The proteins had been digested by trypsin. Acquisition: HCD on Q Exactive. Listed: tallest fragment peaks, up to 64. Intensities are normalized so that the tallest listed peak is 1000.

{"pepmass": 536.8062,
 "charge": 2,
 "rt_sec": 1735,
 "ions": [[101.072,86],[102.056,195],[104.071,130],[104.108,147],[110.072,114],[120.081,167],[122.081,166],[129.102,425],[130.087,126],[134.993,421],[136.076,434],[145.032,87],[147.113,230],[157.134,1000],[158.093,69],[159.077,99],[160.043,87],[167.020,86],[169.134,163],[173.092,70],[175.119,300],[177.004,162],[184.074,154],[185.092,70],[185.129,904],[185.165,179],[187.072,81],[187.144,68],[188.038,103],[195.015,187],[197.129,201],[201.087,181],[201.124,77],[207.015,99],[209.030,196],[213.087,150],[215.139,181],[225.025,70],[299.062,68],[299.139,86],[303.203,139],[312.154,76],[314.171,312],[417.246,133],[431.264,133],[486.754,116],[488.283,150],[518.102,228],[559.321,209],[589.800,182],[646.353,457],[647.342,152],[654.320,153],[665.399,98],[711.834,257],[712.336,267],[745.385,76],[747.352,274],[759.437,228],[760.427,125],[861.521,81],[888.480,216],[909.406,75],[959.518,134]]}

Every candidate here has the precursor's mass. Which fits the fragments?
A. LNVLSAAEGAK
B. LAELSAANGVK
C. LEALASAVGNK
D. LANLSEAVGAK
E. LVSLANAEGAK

The peptide is LAELSAANGVK (B).

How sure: 99%
Explained peaks:
Imm-E: 102.056
y1-H2O: 129.102
y1-NH3: 130.087
y1: 147.113
a2: 157.134
b2: 185.129
y3: 303.203
b3: 314.171
y4: 417.246
y5: 488.283
y6: 559.321
y7: 646.353
y8: 759.437
y9: 888.480
y10: 959.518